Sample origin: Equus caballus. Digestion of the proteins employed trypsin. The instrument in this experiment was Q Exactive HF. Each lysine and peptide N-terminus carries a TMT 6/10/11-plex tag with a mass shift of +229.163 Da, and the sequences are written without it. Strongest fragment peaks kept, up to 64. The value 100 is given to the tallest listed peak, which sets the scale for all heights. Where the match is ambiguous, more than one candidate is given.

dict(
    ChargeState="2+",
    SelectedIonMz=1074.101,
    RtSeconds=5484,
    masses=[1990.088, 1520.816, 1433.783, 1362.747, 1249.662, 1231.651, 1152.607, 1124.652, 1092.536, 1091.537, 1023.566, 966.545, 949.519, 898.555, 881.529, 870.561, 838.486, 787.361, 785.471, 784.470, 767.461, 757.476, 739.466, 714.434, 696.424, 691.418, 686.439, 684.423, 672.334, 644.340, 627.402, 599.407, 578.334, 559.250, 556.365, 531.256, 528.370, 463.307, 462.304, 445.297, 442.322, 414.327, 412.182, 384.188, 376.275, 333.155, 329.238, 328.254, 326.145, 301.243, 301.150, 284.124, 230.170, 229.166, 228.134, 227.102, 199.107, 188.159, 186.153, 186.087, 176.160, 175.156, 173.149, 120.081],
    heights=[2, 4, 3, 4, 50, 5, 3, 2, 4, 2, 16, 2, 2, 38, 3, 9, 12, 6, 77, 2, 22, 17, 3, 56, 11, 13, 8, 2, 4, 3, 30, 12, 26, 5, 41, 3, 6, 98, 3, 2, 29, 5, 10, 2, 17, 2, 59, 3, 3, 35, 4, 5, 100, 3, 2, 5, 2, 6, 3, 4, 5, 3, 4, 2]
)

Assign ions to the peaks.
376.275 (y1+) | 463.307 (y2+) | 578.334 (y3+) | 691.418 (y4+) | 838.486 (y5+) | 966.545 (y6+) | 1023.566 (y7+) | 1152.607 (y8+) | 1249.662 (y9+) | 1362.747 (y10+) | 1433.783 (y11+) | 1520.816 (y12+) | 329.238 (b1+) | 442.322 (b2+) | 556.365 (b3+) | 627.402 (b4+) | 714.434 (b5+) | 785.471 (b6+) | 898.555 (b7+) | 1124.652 (b9+) | 445.297 (y2-H2O+) | 949.519 (y6-NH3+) | 1231.651 (y9-H2O+) | 696.424 (b5-H2O+) | 767.461 (b6-H2O+) | 881.529 (b7-NH3+) | 301.243 (a1+) | 414.327 (a2+) | 528.370 (a3+) | 599.407 (a4+) | 686.439 (a5+) | 757.476 (a6+) | 870.561 (a7+) | 186.087 (int NA) | 199.107 (int PE-CO) | 227.102 (int PE) | 228.134 (int LN) | 284.124 (int PEG) | 333.155 (int GQF) | 412.182 (int PEGQ) | 559.250 (int PEGQF) | 672.334 (int PEGQFI) | 120.081 (imm(F)) | 230.170 (intact tag)

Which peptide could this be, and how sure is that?
VLNASAIPEGQFIDSK
Confidence: 99%

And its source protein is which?
Myosin-2 (MYH2, Q8MJV1), residues 726 to 741 (other genes whose proteins hold it: 2).